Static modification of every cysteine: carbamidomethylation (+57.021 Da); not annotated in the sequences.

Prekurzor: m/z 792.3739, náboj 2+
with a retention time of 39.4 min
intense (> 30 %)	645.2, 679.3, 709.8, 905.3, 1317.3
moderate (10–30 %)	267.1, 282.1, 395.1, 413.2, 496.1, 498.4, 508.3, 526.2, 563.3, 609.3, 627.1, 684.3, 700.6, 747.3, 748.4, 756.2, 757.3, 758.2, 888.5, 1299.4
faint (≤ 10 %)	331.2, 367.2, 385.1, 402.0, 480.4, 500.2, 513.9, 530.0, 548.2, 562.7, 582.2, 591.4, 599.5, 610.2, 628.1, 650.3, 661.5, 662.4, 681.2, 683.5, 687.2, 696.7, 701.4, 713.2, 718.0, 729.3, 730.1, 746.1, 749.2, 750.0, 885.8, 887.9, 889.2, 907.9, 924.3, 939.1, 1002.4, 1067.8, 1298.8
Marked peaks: 267.1 = y(2), 582.2 = y(5), 679.3 = y(6), 331.2 = b(3), 402.0 = b(4), 530.0 = b(5), 645.2 = b(6), 905.3 = b(8), 1002.4 = b(9), 1317.3 = b(12), 627.1 = b(6)-H2O, 1299.4 = b(12)-H2O
Rank 1: GCLAQDFLPDSITF
Posterior probability: 0.99
Alternative assignments: nothing close
Calculated mass: 1582.7337 Da | Precursor error: -0.3 ppm | Bond coverage: 7 of 13 | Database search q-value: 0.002 | Precursor neutral mass: 1582.733 Da | Peptide ends: one end was not made by the enzyme

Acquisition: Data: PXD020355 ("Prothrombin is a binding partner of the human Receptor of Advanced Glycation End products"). Species sampled: Homo sapiens. The sample: material: plasma; extract: pull-down eluate, SDS-PAGE gel band, trypsin and chymotrypsin in-gel digest; fraction: gel spot 28. The sample was digested using chymotrypsin. Instrument: LTQ Orbitrap, CID. Expect fragment mass errors of up to 0.5 m/z.